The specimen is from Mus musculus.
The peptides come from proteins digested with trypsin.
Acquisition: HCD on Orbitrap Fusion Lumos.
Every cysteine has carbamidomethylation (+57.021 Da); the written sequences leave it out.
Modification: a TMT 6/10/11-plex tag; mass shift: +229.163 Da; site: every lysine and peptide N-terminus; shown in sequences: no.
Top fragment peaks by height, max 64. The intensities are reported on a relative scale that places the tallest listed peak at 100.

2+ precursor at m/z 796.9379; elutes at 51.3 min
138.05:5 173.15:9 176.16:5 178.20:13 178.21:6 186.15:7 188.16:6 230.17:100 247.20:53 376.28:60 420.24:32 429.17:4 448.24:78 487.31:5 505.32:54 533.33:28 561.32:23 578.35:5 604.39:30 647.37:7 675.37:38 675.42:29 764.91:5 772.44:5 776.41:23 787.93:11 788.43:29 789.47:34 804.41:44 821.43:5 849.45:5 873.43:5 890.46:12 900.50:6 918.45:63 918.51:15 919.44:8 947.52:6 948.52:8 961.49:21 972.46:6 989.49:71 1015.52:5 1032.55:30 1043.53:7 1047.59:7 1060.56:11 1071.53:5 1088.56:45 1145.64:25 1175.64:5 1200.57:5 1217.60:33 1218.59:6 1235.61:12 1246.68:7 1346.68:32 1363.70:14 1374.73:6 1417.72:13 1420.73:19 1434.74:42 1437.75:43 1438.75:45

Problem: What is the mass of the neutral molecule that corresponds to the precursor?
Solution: 1591.861 Da, found by subtracting 1.00728 from the m/z and multiplying the difference by 2.

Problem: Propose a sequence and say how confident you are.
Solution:
  W(diox)LNENAVEK 90%

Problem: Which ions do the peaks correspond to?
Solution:
230.17 intact tag
376.28 y1
420.24 a1
429.17 internal NENA
448.24 b1
487.31 y2-H2O
505.32 y2
533.33 a2
561.32 b2
604.39 y3
647.37 a3
675.37 b3
675.42 y4
772.44 y5-NH3
776.41 a4
787.93 precursor-H2O++
788.43 precursor-NH3++
789.47 y5
804.41 b4
890.46 a5
900.50 y6-H2O
918.45 b5
918.51 y6
961.49 a6
972.46 b6-NH3
989.49 b6
1015.52 y7-NH3
1032.55 y7
1060.56 a7
1071.53 b7-NH3
1088.56 b7
1145.64 y8
1200.57 b8-NH3
1217.60 b8

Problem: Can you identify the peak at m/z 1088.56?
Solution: Ion: b7. m/z: 1088.56. Corresponds to the first 7 residues (WLNENAV), charge 1+.